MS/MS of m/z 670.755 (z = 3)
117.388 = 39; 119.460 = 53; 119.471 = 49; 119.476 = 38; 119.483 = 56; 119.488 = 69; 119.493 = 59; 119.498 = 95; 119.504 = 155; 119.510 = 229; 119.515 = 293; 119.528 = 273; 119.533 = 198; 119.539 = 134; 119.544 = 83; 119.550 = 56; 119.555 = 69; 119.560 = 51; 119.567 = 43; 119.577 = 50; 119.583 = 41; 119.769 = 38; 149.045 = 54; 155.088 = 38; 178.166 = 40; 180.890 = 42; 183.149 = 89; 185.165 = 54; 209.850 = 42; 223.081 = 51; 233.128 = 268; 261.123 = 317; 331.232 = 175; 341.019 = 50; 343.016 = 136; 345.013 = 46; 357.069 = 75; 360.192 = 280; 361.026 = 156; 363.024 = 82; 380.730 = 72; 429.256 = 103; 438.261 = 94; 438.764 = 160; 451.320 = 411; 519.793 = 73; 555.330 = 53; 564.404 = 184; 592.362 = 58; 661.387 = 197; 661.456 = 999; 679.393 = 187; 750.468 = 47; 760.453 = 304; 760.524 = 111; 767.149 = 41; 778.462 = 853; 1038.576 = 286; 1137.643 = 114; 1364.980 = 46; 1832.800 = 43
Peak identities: y1+ = 451.320 | y2+ = 564.404 | y3+ = 661.456 | y3++ = 331.232 | y4+ = 760.524 | b3+ = 592.362 | b4+ = 679.393 | b5+ = 778.462 | b7+ = 1038.576 | b8+ = 1137.643 | b4-H2O+ = 661.387 | b5-H2O+ = 760.453 | a5+ = 750.468 | int PY-CO = 233.128 | int PY = 261.123 | int VPY = 360.192
Hits:
  [TMTpro]-SSLSVPYVIVPLK[TMTpro] - 0.99
Modified residues: a TMTpro tag on the N-terminus and a TMTpro tag on K13 | Monoisotopic mass: 2009.2422 Da | Intensity explained: 56% | Cleavages seen: 9 of 12 | Protein: Complement C3 (C3, P01024) | Measured neutral mass: 2009.243 Da | Order taken from the database: S1-L3, P6-Y7

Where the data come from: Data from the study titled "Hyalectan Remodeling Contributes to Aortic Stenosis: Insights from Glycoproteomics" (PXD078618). The analysed material came from Homo sapiens. Glycoproteomic profiling of human aortic valve leaflets to study extracellular matrix and proteoglycan (hyalectan) remodeling in calcific aortic valve disease. Control valves from transplant donors were compared with noncalcified and calcified regions of diseased valves, multiplexed by TMTpro labelling with a pooled reference channel. Experimental condition: material: aortic valve leaflet; extract: guanidine HCl extract, glycopeptide enriched (HILIC-Z); multiplexed groups: control valve, noncalcified and calcified regions of diseased valve, pooled reference. Peptides were generated by digestion with trypsin. The mass spectrometer used was Orbitrap Ascend, with HCD as the fragmentation method.